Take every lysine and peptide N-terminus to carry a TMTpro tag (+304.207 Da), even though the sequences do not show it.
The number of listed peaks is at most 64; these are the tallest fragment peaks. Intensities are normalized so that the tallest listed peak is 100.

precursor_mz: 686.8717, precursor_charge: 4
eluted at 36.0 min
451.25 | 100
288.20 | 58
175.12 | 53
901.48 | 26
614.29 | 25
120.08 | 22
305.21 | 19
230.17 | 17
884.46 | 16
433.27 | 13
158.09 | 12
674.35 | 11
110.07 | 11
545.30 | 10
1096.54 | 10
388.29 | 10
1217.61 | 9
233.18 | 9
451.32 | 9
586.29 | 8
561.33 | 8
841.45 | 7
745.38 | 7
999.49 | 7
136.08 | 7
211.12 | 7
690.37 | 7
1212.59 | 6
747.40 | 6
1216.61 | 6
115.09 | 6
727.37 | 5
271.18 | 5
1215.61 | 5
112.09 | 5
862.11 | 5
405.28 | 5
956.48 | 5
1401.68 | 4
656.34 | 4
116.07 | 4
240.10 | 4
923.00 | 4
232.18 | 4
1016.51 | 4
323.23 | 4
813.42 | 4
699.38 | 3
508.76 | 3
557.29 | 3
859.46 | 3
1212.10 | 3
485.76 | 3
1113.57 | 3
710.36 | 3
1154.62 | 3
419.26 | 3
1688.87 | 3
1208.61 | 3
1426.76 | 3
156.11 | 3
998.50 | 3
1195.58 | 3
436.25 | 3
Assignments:
ion	m/z
y(1) +R	175.12
y(2) +I	288.20
y(4) +QE	545.30
y(5) +E	674.35
y(7) +AR	901.48
y(7)^2	451.25
y(8) +D	1016.51
y(8)^2	508.76
y(9) +P	1113.57
y(9)^2	557.29
b(1) +Q	433.27
b(2) +Q	561.33
b(3) +E	690.37
b(4) +G	747.40
y(1)-NH3	158.09
y(2)-NH3	271.18
y(5)-H2O	656.34
y(6)-NH3	813.42
y(7)-NH3	884.46
y(8)-H2O	998.50
y(8)-NH3	999.49
y(9)-NH3	1096.54
y(12)-NH3	1401.68
a(1)	405.28
R-NH3 immonium	112.09
F immonium	120.08
whole tag	305.21
Matches: {"QQEGFKGTFPDAREQEIR": 0.99}
Modified residues: only the fixed ones
Precursor error: +1.4 ppm
Bonds covered: 11 of 17
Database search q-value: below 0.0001
From protein: Non-POU domain-containing octamer-binding protein (NONO, Q15233)
Protein positions: 366-383
Measured neutral mass: 2743.458 Da
Stretches of unproven order: F5-F9, A12-R13, Q15-E16

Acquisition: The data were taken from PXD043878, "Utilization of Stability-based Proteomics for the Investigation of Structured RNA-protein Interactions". The origin of the sample is Homo sapiens. Proteins were digested with trypsin. Acquired on Orbitrap Exploris 480 with HCD.